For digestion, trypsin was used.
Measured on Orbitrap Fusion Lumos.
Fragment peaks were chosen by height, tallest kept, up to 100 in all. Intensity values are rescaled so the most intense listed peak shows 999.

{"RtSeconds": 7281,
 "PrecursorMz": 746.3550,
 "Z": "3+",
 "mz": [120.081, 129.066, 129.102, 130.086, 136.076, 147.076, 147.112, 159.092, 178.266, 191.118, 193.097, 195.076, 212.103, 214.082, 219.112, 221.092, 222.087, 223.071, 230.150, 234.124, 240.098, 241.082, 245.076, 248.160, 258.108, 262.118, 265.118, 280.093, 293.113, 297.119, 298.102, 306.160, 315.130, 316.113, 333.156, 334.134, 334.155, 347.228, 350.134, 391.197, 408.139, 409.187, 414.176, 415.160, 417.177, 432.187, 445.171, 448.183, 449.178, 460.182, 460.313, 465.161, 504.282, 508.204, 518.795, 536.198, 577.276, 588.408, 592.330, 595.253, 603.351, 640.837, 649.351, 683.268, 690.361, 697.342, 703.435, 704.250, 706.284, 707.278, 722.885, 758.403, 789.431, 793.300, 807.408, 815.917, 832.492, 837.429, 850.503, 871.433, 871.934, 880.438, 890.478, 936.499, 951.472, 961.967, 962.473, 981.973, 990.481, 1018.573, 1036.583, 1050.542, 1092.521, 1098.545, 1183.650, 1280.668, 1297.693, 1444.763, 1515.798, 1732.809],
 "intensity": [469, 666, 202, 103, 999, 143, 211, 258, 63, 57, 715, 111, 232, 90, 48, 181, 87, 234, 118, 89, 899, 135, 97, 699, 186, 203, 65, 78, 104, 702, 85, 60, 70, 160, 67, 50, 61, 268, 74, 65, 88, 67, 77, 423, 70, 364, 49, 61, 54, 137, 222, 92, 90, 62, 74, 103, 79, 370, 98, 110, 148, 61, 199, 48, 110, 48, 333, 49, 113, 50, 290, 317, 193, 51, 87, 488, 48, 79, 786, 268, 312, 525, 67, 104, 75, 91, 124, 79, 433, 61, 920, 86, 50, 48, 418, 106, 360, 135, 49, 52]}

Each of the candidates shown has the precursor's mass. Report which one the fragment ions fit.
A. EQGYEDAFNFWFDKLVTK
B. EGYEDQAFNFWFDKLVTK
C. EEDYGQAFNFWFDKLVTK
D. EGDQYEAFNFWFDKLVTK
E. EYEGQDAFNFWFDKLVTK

A, which is EQGYEDAFNFWFDKLVTK.

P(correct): 99%
Labelled peaks:
y1+ 147.112
y2+ 248.160
y3+ 347.228
y4+ 460.313
y5+ 588.408
y6+ 703.435
y7+ 850.503
y8+ 1036.583
y8++ 518.795
y9+ 1183.650
y9++ 592.330
y10+ 1297.693
y10++ 649.351
y11+ 1444.763
y11++ 722.885
y12+ 1515.798
y12++ 758.403
y13++ 815.917
y14++ 880.438
y15++ 961.967
y16++ 990.481
b2+ 258.108
b3+ 315.130
b7+ 793.300
y1-H2O+ 129.102
y1-NH3+ 130.086
y2-H2O+ 230.150
y7-H2O+ 832.492
y8-H2O+ 1018.573
y10-NH3+ 1280.668
y10-NH3++ 640.837
y13-NH3++ 807.408
y14-H2O++ 871.433
y16-NH3++ 981.973
b2-H2O+ 240.098
b2-NH3+ 241.082
b3-H2O+ 297.119
b3-NH3+ 298.102
b4-H2O+ 460.182
b6-H2O+ 704.250
internal AF-CO 191.118
internal GY-CO 193.097
internal AF 219.112
internal GY 221.092
internal FN-CO 234.124
internal ED 245.076
internal FN 262.118
internal YE-CO 265.118
internal YE 293.113
internal FW-CO 306.160
internal EDA 316.113
internal AFN 333.156
internal FW 334.155
internal GYE 350.134
internal FDK 391.197
internal YED 408.139
internal FNF 409.187
internal DAFN 448.183
internal WFD 449.178
internal GYED 465.161
internal FDKL 504.282
internal WFDK 577.276
F immonium 120.081
Y immonium 136.076
W immonium 159.092
y14-H2O++ isotope 871.934
y15++ isotope 962.473